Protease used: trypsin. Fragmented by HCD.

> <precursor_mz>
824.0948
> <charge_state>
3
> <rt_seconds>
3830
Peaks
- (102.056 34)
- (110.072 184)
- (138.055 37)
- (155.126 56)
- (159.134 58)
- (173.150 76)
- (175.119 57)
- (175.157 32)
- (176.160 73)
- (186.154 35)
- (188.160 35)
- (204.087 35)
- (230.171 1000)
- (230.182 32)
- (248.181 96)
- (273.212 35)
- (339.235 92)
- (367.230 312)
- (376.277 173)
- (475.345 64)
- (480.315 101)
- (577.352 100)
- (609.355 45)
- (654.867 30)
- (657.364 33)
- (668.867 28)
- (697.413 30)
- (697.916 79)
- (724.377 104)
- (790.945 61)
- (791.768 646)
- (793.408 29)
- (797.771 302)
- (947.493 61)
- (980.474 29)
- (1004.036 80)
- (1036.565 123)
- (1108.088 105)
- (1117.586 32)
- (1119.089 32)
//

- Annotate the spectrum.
  376.277 → y1
577.352 → y3
1036.565 → y7
697.413 → y8(2+)
367.230 → b1
480.315 → b2
609.355 → b3
724.377 → b4
793.408 → b5-H3PO4
668.867 → b8-H3PO4(2+)
339.235 → a1
102.056 → imm. E
110.072 → imm. H
230.171 → whole tag

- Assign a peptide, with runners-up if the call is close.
  (+229.16)-HIEDS(+79.97)GEK(+229.16)PNTFSNK(+229.16), probability 99%